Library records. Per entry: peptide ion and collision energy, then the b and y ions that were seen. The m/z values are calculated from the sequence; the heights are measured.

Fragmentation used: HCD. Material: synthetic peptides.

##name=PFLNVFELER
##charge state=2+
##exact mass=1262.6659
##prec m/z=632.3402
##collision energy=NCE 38
m/e | Intensity [%] | ion
175.119 | 42 | y(1)
245.128 | 100 | b(2)
304.162 | 6 | y(2)
358.213 | 15 | b(3)
417.246 | 22 | y(3)
472.255 | 15 | b(4)
546.288 | 15 | y(4)
571.324 | 3 | b(5)
693.357 | 56 | y(5)
792.425 | 33 | y(6)
847.435 | 1 | b(7)
906.468 | 74 | y(7)
1019.552 | 89 | y(8)
1166.620 | 41 | y(9)

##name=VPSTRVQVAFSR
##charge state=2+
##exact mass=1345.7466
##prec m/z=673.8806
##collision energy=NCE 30
m/e | Intensity [%] | ion
175.119 | 100 | y(1)
197.128 | 15 | b(2)
409.219 | 14 | y(3)
480.257 | 15 | y(4)
532.304 | 16 | y(9)++
541.309 | 31 | b(5)
575.820 | 18 | y(10)++
579.325 | 16 | y(5)
624.346 | 67 | y(11)++
707.383 | 43 | y(6)
806.452 | 57 | y(7)
938.542 | 38 | b(9)
1085.610 | 51 | b(10)
1172.642 | 74 | b(11)

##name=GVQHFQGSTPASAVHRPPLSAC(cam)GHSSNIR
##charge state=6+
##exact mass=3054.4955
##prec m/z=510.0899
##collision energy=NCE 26
m/e | Intensity [%] | ion
157.097 | 38 | b(2)
175.119 | 4 | y(1)
285.156 | 1 | b(3)
349.174 | 3 | b(6)++
357.188 | 3 | y(6)++
377.685 | 1 | b(7)++
385.699 | 2 | y(7)++
402.246 | 1 | y(3)
421.201 | 1 | b(8)++
422.215 | 4 | b(4)
465.898 | 2 | y(13)+++
471.725 | 3 | b(9)++
489.278 | 4 | y(4)
517.932 | 5 | y(14)+++
544.749 | 4 | y(10)++
554.282 | 2 | b(16)+++
555.770 | 2 | b(11)++
563.618 | 50 | y(15)+++
569.283 | 8 | b(5)
576.310 | 15 | y(5)
596.641 | 35 | y(16)+++
599.286 | 5 | b(12)++
601.291 | 2 | y(11)++
620.320 | 31 | y(17)+++
649.331 | 83 | y(18)+++
673.010 | 46 | y(19)+++
697.342 | 4 | b(6)
698.344 | 11 | y(13)++
705.361 | 100 | y(20)+++
739.043 | 5 | y(21)+++
754.363 | 3 | b(7)
776.394 | 2 | y(14)++
787.061 | 4 | y(23)+++
841.395 | 2 | b(8)
844.924 | 7 | y(15)++
894.458 | 3 | y(16)++
973.492 | 3 | y(18)++

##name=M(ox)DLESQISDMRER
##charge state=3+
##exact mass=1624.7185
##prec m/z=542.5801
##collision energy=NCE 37
m/e | Intensity [%] | ion
175.119 | 74 | y(1)
263.070 | 32 | b(2)
296.155 | 93 | y(4)++
376.154 | 15 | b(3)
397.185 | 28 | y(6)++
453.727 | 21 | y(7)++
517.756 | 16 | y(8)++
561.272 | 100 | y(9)++
591.303 | 20 | y(4)
625.793 | 91 | y(10)++
682.335 | 77 | y(11)++
739.849 | 16 | y(12)++
793.362 | 15 | y(6)
906.446 | 10 | y(7)

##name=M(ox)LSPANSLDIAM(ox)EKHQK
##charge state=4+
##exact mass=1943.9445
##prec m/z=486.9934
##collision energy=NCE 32
m/e | Intensity [%] | ion
147.113 | 37 | y(1)
261.127 | 32 | b(2)
275.171 | 4 | y(2)
348.159 | 21 | b(3)
408.705 | 5 | y(6)++
412.230 | 29 | y(3)
444.224 | 39 | y(7)++
445.212 | 14 | b(4)
500.766 | 23 | y(8)++
516.249 | 26 | b(5)
533.272 | 10 | y(14)+++
558.279 | 100 | y(9)++
614.821 | 41 | y(10)++
630.292 | 13 | b(6)
658.337 | 21 | y(11)++
669.368 | 10 | y(5)
717.324 | 11 | b(7)
816.403 | 5 | y(6)
887.440 | 18 | y(7)

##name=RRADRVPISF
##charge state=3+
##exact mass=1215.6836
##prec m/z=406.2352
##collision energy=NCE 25
m/e | Intensity [%] | ion
157.108 | 4 | b(2)++
166.086 | 100 | y(1)
250.140 | 43 | b(4)++
253.118 | 77 | y(2)
328.191 | 26 | b(5)++
377.725 | 20 | b(6)++
426.252 | 9 | b(7)++
463.255 | 16 | y(4)
482.794 | 64 | b(8)++
499.274 | 5 | b(4)
526.310 | 28 | b(9)++
562.324 | 12 | y(5)
718.425 | 26 | y(6)